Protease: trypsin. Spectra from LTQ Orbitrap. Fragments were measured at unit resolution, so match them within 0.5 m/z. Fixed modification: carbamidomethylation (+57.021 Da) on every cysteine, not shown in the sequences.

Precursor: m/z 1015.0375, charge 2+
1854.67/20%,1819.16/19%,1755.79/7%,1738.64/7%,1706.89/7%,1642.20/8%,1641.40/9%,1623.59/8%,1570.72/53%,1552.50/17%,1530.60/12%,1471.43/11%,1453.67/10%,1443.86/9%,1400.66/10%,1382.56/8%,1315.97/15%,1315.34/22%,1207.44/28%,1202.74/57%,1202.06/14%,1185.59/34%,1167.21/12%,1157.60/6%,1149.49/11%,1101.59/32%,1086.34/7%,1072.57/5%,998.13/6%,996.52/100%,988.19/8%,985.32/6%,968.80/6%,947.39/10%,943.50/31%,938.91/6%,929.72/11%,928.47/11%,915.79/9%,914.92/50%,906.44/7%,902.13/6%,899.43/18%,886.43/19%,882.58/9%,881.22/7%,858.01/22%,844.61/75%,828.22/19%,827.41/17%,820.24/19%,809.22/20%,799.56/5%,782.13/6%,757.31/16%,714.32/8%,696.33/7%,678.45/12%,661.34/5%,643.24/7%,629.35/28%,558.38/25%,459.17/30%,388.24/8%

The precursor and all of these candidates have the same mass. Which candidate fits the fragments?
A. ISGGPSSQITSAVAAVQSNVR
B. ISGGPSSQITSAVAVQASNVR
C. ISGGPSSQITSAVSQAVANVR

C = ISGGPSSQITSAVSQAVANVR.

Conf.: near certain, 99%
Annotated peaks: 388.24: y(3) | 459.17: y(4) | 558.38: y(5) | 629.35: y(6) | 696.33: b(8)-18 | 714.32: b(8) | 757.31: y(7) | 799.56: a(9) | 809.22: b(9)-18 or y(16)(2+) | 827.41: b(9) | 844.61: y(8) | 858.01: y(17)(2+) | 886.43: y(18)(2+) | 914.92: y(19)(2+) | 928.47: b(10) | 943.50: y(9) | 1086.34: b(12) | 1101.59: y(11) | 1157.60: a(13) | 1185.59: b(13) | 1202.74: y(12) | 1382.56: b(15)-18 | 1400.66: b(15) | 1443.86: y(14) | 1453.67: b(16)-18 | 1530.60: y(15) | 1570.72: b(17) | 1755.79: b(19)